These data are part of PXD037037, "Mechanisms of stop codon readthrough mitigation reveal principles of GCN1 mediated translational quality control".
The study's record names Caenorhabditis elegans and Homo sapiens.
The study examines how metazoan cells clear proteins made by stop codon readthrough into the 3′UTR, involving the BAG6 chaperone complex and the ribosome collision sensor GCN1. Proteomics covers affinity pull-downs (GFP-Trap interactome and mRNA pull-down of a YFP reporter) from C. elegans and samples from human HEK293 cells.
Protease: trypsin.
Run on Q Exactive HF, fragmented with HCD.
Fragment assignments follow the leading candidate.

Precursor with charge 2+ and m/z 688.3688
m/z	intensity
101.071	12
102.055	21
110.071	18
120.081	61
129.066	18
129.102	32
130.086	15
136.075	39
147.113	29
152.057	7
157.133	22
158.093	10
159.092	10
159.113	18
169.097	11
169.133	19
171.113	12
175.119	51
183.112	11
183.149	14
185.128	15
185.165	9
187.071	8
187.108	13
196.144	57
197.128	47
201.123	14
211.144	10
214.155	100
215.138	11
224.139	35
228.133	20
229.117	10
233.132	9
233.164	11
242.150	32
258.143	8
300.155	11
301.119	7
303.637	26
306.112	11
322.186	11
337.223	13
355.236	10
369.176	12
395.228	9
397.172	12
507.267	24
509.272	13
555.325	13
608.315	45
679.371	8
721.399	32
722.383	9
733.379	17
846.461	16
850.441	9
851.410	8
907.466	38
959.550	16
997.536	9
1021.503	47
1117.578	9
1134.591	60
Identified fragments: 214.155 a2, 120.081 Imm-F, 1134.591 y11, 175.119 y1, 197.128 LT-H2O internal, 1021.503 y10, 608.315 y6, 907.466 y9, 224.139 b2-H2O, 242.150 b2, 721.399 y7, 507.267 y5, 102.055 Imm-E, 228.133 LN internal, 129.066 GA internal, 337.223 b3-H2O, 509.272 b5-NH3, 101.071 a1, 300.155 GEL internal, 215.138 LT internal, 322.186 y2, 158.093 y1-NH3, 355.236 b3, 850.441 y8, 187.071 GE internal, 679.371 precursor-H2O 2+
Ranked matches:
1. QILNGELTGGAFR, 0.99
Mods: none; Share of listed intensity explained: 56%; Bonds covered: 9 of 12; Source protein: Oxysterol-binding protein-related protein 6 (OSBPL6, Q9BZF3); Precursor neutral mass: 1374.723 Da; Order taken from the database: Q1-I2, G9-A11